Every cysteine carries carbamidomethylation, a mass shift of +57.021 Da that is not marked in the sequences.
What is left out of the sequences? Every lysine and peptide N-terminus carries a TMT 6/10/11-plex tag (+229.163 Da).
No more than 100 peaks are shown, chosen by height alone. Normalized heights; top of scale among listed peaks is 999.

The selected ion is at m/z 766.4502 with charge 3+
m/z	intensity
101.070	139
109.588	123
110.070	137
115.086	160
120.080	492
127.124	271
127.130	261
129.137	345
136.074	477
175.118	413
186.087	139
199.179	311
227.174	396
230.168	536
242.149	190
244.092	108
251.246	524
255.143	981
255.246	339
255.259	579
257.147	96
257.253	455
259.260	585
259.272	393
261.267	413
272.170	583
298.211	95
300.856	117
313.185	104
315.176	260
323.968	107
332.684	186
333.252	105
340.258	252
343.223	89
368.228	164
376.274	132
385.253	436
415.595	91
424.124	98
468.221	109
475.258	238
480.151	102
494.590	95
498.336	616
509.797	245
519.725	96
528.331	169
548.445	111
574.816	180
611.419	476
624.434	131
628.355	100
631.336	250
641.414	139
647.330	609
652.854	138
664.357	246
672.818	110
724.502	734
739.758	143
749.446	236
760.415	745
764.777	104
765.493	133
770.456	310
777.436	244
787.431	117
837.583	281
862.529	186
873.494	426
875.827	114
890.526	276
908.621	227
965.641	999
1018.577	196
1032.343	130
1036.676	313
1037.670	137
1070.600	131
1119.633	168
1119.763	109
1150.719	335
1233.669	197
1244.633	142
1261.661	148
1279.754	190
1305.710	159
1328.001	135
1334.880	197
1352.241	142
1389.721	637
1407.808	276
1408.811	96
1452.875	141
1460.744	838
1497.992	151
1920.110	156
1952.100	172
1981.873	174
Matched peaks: Imm-Q 101.070, reporter 127.124, reporter 127.130, reporter 129.137, Imm-Y 136.074, y1 175.118, internal NA 186.087, internal LI-CO 199.179, internal LI 227.174, cleaved tag 230.168, internal IQ 242.149, internal EN 244.092, y2-NH3 255.143, y2 272.170, internal ALL 298.211, internal AGAL 313.185, b3^2 332.684, internal LLI 340.258, y3-NH3 368.228, y3 385.253, y4 498.336, b6^2 509.797, y5 611.419, b8^2 631.336, b3-NH3 647.330, b3 664.357, y6 724.502, a4 749.446, b4-NH3 760.415, b4 777.436, b12^2 787.431, y7 837.583, a5 862.529, b5-NH3 873.494, b5 890.526, y8 908.621, y9 965.641, b6 1018.577, y10 1036.676, y11 1150.719, a8 1233.669, b8-NH3 1244.633, b8 1261.661, y12 1279.754, b10 1389.721, y13 1407.808, y13 13C 1408.811, b11 1460.744
Call: YRDLIQENAGALLIILPR (almost certain)
Elemental formula: C102[13C]4H178N27[15N]O28
Error: -7.9 ppm
Explained intensity: 63%
Cleavages seen: 15 of 17
Protein: Nicalin (MGAL_10B066072, A0A8B6BPE2)
Species: Mytilus galloprovincialis
Measured neutral mass: 2296.329 Da
Residues the ladder does not order: Y1-D3

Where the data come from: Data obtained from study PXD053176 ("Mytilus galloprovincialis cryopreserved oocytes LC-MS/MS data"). The sample under study is from Mytilus galloprovincialis. Recorded for this sample: material: oocytes; multiplexed conditions: seawater control, DMSO 1.5 M, ethylene glycol 1.5 M, each cryoprotectant with flash freezing or monitored slow freezing; fraction: 7. Cleavage enzyme: trypsin. Recorded on LTQ Orbitrap Elite.